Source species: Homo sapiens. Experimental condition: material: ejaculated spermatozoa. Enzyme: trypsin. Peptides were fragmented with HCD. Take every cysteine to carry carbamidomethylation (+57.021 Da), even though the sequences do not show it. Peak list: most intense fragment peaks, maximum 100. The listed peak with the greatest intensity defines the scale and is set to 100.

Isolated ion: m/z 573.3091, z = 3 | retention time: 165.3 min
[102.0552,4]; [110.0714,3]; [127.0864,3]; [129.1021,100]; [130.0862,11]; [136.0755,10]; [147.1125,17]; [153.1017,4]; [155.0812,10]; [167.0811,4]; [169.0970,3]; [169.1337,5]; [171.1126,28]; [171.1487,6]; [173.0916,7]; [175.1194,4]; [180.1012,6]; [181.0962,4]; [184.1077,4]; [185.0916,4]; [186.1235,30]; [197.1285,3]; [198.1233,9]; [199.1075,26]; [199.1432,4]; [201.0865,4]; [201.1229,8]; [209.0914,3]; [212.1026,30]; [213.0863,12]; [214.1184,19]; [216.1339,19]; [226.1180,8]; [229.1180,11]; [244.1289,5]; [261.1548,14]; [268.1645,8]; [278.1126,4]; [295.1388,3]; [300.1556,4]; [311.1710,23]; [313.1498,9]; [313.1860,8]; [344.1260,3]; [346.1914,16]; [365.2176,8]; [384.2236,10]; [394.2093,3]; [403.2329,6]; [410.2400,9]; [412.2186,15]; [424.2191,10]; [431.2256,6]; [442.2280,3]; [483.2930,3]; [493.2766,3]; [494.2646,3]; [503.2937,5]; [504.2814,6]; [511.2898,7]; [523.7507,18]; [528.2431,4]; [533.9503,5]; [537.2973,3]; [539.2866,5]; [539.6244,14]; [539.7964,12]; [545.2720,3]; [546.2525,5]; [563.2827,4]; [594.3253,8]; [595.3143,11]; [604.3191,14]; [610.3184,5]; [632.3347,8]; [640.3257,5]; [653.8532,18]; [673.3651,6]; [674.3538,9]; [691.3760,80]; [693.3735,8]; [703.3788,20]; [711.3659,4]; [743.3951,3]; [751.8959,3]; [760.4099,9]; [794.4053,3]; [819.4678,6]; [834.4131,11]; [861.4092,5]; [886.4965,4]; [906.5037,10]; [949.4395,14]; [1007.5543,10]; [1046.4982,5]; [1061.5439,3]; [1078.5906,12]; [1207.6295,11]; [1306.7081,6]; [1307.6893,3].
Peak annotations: 147.1125: y1, 261.1548: y2, 424.2191: y3, 537.2973: y4, 594.3253: y5, 691.3760: y6, 346.1914: y6^2, 819.4678: y7, 410.2400: y7^2, 906.5037: y8, 1007.5543: y9, 504.2814: y9^2, 1078.5906: y10, 539.7964: y10^2, 1207.6295: y11, 604.3191: y11^2, 1306.7081: y12, 653.8532: y12^2, 703.3788: y13^2, 760.4099: y14^2, 539.6244: y15^3, 199.1075: b2, 313.1498: b3, 412.2186: b4, 511.2898: b5, 640.3257: b6, 711.3659: b7, 129.1021: y1-H2O, 130.0862: y1-NH3, 244.1289: y2-NH3, 674.3538: y6-NH3, 595.3143: y11-H2O^2, 751.8959: y14-NH3^2, 181.0962: b2-H2O, 295.1388: b3-H2O, 394.2093: b4-H2O, 493.2766: b5-H2O, 494.2646: b5-NH3, 794.4053: b8-H2O, 171.1126: a2, 384.2236: a4, 483.2930: a5, 127.0864: int PG-CO, 155.0812: int PG, 171.1487: int VV-CO, 173.0916: int AT, 184.1077: int PN-CO, 186.1235: int NV-CO, 198.1233: int SK-H2O, 199.1432: int VV, 201.0865: int EA, 201.1229: int VE-CO, 212.1026: int PN, 214.1184: int NV, 216.1339: int SK, 229.1180: int VE, 268.1645: int PGL, 278.1126: int YN, 300.1556: int VEA, 311.1710: int PNV, 313.1860: int NVV, 431.2256: int PGLY, 442.2280: int NVVE, 545.2720: int PGLYN, 610.3184: int PNVVEA, 102.0552: imm E, 136.0755: imm Y
Candidate peptides:
  TPNVVEATSKPGLYNK [high]
Calculated monoisotopic mass: 1716.9046 Da | Protein's organism: Homo sapiens | Neutral mass: 1716.905 Da | Order taken from the database: none